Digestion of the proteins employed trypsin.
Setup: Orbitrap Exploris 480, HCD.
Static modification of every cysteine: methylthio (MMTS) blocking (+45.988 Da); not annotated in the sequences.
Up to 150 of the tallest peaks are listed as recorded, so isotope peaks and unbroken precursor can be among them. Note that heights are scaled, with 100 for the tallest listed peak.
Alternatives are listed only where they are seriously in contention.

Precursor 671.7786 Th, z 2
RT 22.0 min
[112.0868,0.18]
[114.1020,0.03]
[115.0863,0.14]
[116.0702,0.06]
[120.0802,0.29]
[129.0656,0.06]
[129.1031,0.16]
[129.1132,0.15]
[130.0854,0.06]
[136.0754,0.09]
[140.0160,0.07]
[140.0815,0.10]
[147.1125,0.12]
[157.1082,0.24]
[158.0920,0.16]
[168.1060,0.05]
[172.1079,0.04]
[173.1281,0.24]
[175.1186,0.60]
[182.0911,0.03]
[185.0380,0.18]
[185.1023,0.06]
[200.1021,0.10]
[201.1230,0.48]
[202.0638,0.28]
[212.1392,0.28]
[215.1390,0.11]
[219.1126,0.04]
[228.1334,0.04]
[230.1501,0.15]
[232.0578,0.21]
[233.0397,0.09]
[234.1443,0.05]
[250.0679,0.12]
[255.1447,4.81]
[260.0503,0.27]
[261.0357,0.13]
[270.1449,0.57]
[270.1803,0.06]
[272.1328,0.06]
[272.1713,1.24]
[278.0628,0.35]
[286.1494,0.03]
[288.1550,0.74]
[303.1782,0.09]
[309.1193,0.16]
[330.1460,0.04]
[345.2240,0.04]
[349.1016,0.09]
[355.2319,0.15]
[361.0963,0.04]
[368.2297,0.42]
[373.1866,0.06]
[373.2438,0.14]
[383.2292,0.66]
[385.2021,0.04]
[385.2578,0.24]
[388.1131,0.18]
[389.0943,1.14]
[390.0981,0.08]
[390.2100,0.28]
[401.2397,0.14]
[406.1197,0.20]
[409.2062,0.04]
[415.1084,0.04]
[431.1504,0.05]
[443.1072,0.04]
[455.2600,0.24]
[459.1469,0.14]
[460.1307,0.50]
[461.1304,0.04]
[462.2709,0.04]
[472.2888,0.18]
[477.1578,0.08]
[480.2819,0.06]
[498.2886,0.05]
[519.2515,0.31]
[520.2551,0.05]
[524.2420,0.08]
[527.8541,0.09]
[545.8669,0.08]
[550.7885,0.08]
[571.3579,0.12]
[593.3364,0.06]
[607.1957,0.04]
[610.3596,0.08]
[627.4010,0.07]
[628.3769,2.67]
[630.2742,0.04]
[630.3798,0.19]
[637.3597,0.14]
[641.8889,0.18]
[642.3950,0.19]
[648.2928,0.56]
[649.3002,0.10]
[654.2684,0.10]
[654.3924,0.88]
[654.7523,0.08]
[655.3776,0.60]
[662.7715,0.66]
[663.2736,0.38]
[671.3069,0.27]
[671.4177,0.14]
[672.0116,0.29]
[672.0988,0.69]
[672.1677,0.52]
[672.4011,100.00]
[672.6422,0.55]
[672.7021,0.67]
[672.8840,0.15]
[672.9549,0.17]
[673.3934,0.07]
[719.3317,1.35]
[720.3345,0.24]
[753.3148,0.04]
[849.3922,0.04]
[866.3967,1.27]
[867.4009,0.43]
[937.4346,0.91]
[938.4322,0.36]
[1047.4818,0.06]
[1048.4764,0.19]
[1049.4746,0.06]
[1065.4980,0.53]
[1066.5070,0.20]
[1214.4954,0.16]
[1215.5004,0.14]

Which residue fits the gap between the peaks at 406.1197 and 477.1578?
For a gap of 71.0381, the match is alanine (A), with residue mass 71.0371.

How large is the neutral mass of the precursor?
First m/z − 1.00728, then × 2: 1341.543 Da.

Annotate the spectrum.
175.1186 -> y1 +R | 303.1782 -> y3 +GA | 390.2100 -> y4 +S | 519.2515 -> y5 +E | 648.2928 -> y6 +E | 719.3317 -> y7 +A | 866.3967 -> y8 +F | 937.4346 -> y9 +A | 1065.4980 -> y10 +Q | 1214.4954 -> y11 +C | 278.0628 -> b2 +QC | 406.1197 -> b3 +Q | 477.1578 -> b4 +A | 157.1082 -> y1-H2O | 158.0920 -> y1-NH3 | 286.1494 -> y3-NH3 | 373.1866 -> y4-NH3 | 1047.4818 -> y10-H2O | 1048.4764 -> y10-NH3 | 524.2420 -> y10-H2O 2+ | 260.0503 -> b2-H2O | 261.0357 -> b2-NH3 | 388.1131 -> b3-H2O | 389.0943 -> b3-NH3 | 459.1469 -> b4-H2O | 460.1307 -> b4-NH3 | 607.1957 -> b5-NH3 | 250.0679 -> a2 | 662.7715 -> p-H2O 2+ | 349.1016 -> internal-CQA | 112.0868 -> R-NH3 immonium | 120.0802 -> F immonium | 129.1132 -> R immonium | 390.0981 -> b3-NH3 isotope | 461.1304 -> b4-NH3 isotope | 520.2551 -> y5 isotope | 649.3002 -> y6 isotope | 663.2736 -> p-H2O 2+ isotope | 720.3345 -> y7 isotope | 867.4009 -> y8 isotope | 938.4322 -> y9 isotope | 1049.4746 -> y10-NH3 isotope | 1066.5070 -> y10 isotope | 1215.5004 -> y11 isotope

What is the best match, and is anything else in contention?
* QCQAFAEESGAR (firm)

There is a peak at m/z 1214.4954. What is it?
The ion observed at m/z 1214.4954 is y11. It represents the last 11 residues (CQAFAEESGAR), charge 1+.

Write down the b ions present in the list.
b2, b3 and b4.